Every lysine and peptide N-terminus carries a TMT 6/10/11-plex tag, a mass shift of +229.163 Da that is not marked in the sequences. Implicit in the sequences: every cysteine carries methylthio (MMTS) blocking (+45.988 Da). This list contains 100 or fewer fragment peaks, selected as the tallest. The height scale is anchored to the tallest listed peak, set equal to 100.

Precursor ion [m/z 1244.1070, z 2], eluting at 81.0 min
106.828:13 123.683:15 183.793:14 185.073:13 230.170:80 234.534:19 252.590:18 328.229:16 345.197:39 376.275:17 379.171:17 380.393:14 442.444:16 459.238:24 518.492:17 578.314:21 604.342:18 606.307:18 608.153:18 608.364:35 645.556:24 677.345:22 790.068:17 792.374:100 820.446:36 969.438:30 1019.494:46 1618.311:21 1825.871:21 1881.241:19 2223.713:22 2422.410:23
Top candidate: DNFADVQVSVVDCPDMTK, almost certain, 99%
Chemical formula: C100[13C]8H173N23[15N]2O35S3 | Precursor mass error: +3.9 ppm | Matched intensity: 57% | Backbone bonds with an ion: 10 of 17 | Protein's organism: Oryctolagus cuniculus
Assignments: 792.374 [b5] | 230.170 [tag ion] | 1019.494 [b7] | 345.197 [b1] | 820.446 [y5] | 608.364 [y3] | 969.438 [y6] | 459.238 [b2] | 677.345 [b4] | 578.314 [a3] | 606.307 [b3] | 376.275 [y1]

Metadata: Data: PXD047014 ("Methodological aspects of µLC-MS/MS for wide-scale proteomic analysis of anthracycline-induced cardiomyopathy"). The sample derives from Oryctolagus cuniculus. Experimental condition: strain: New Zealand White; material: left ventricular myocardium; tmt channels: daunorubicin-treated and saline control, 3 animals each. Proteins were subjected to digestion with trypsin. Instrument = Q Exactive; fragmentation = HCD.